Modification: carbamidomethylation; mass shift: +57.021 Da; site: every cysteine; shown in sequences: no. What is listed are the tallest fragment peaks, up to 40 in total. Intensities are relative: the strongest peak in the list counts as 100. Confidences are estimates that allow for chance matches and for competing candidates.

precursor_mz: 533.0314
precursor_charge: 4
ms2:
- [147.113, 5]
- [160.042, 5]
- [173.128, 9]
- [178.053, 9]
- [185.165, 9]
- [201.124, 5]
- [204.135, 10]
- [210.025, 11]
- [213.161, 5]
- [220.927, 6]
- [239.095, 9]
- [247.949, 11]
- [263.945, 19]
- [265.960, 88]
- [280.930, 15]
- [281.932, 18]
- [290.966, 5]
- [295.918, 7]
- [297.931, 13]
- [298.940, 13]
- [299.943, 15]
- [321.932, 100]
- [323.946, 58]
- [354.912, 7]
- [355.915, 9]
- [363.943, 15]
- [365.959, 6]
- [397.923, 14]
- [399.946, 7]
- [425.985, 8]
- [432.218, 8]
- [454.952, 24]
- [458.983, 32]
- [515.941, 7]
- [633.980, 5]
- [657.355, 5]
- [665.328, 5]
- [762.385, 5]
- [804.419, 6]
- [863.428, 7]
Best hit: LVQHQPTQHPTSEELSIGK
How sure: strong, 90%
Close rivals: none
Modified residues: none
Error: +2.4 ppm
Intensity explained: 7%
Backbone bonds with an ion: 5 of 18
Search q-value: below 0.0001
Measured neutral mass: 2128.096 Da
Peak identities:
147.113  y1
185.165  a2
204.135  y2
213.161  b2
762.385  y14^2
863.428  b15^2

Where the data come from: Species of origin: Arabidopsis thaliana. The sample was digested using trypsin.